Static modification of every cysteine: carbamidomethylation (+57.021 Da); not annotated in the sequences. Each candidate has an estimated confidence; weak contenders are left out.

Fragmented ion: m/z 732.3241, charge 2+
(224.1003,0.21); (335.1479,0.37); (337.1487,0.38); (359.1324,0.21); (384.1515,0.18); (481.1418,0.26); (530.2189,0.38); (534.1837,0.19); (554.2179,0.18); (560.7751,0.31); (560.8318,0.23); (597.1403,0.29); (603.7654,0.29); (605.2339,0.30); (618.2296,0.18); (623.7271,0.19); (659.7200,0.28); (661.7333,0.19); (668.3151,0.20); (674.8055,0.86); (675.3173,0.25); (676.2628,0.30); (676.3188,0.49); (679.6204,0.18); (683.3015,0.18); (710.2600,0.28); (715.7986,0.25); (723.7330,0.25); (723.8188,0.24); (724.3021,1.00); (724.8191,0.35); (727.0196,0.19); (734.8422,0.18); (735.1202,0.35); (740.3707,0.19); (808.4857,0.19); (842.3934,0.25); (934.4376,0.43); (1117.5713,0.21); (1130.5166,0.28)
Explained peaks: 674.8055 y11^2+, 934.4376 y8, 530.2189 b4, 335.1479 y2, 605.2339 y5-NH3, 676.2628 y6-NH3, 842.3934 b7, 723.8188 precursor-NH3^2+, 384.1515 b3-NH3
Peptide candidates:
1. DREEQLAASECR - 90%
Error: -9.2 ppm
Bond coverage: 4 of 11
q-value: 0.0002
Precursor neutral mass: 1462.634 Da
Order taken from the database: R2-E4, Q5-A7, A8-E10, C11-R12

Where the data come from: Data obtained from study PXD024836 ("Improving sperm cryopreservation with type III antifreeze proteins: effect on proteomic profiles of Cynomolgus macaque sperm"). Protein cleavage by trypsin. The experiment used timsTOF Pro as its mass spectrometer.